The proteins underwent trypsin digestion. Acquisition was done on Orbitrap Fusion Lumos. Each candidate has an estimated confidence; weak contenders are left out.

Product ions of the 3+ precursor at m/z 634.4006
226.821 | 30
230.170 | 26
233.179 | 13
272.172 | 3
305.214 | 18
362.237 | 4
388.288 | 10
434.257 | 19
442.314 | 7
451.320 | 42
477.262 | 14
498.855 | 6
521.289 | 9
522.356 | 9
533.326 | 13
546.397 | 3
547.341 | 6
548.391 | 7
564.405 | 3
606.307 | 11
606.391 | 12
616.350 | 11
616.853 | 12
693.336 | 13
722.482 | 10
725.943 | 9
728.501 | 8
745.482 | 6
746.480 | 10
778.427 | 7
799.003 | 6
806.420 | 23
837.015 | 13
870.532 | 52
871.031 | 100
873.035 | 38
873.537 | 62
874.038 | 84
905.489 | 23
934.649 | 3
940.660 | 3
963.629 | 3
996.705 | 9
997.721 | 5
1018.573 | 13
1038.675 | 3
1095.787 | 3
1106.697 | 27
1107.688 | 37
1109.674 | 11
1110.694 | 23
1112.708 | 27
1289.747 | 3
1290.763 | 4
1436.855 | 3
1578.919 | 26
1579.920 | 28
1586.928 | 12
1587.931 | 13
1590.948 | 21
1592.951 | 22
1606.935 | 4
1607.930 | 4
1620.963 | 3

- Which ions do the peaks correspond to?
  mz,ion
451.320,y1 +K[+304.2071]
442.314,y2^2 +K[+304.2071]
996.705,y3 +I
498.855,y3^2
548.391,y4^2 +V
362.237,b1 +[+304.2071]-G
477.262,b2 +D
606.307,b3 +E
693.336,b4 +S
806.420,b5 +L
905.489,b6 +V
1018.573,b7 +I
725.943,b8^2 +K[+304.2071]
778.427,a5
305.214,cleaved tag

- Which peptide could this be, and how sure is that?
  1) [+304.2071]-GDESLVIK[+304.2071]K[+304.2071]: high

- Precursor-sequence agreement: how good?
  The calculated value is m/z 634.4011, and the resulting error is -0.8 ppm.

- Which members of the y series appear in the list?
  y1, y2, y3 and y4.

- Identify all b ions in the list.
  b1, b2, b3, b4, b5, b6, b7 and b8.